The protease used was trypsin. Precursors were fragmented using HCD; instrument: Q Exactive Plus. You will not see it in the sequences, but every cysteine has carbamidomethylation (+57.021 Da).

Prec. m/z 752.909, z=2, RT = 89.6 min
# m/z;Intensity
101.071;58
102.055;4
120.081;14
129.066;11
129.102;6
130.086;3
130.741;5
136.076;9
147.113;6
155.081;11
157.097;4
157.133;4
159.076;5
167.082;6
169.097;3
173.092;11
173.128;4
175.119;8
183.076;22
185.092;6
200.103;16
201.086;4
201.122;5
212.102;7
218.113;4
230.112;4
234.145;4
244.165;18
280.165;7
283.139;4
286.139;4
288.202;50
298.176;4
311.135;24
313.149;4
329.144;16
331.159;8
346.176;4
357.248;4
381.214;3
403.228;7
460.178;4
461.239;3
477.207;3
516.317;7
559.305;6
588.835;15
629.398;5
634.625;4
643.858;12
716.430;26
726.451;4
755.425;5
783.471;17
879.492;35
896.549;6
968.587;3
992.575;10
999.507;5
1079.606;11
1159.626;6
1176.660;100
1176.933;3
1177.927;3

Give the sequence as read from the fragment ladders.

The 2+ precursor ion, m/z 752.909, has neutral mass 1503.803 Da.

y-ion series, C-terminus onward, starting at 19.018 (water plus a proton):
y1 175.119: +156.101 = R
y2 288.202: +113.083 = L/I
y3 403.228: +115.026 = D
y4 516.317: +113.089 = L/I
y5 629.398: +113.081 = L/I
y6 716.430: +87.032 = S
y7 879.492: +163.062 = Y
y8 992.575: +113.083 = L/I
y9 1079.606: +87.031 = S
y10 1176.660: +97.054 = P
Mass difference, last y ion to MH+: 328.15 = a gap, not read here

Reading from the N-terminal end, the b series starts at a proton (1.007):
b2 201.086: +200.079 = perhaps A + E (order unknown)
b3 329.144: +128.058 = Q

Putting the steps together: <gap 200.079>QPSLYSLLDLR. This is not a full sequence. Any L could be I.

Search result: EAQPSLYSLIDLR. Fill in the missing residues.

EA accounts for the 200.079 gap (calc. 200.080).
Calculated mass 1503.793 Da; observed 1503.803 Da.

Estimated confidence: 90%
Ion assignments:
y1: 175.119
y2: 288.202
y3: 403.228
y4: 516.317
y5: 629.398
y6: 716.430
y7: 879.492
y8: 992.575
y9: 1079.606
y10: 1176.660
y10(2+): 588.835
b2: 201.086
b3: 329.144
y10-17: 1159.626
y11-18(2+): 643.858
b2-18: 183.076
b3-18: 311.135
a1: 102.055
a2: 173.092
PS-28 internal: 157.097
PS-18 internal: 167.082
SL-28 internal: 173.128
PS internal: 185.092
AQ internal: 200.103
SL internal: 201.122
PSL-18 internal: 280.165
PSL internal: 298.176
QPS internal: 313.149
PSLY internal: 461.239
Q immonium: 101.071
Y immonium: 136.076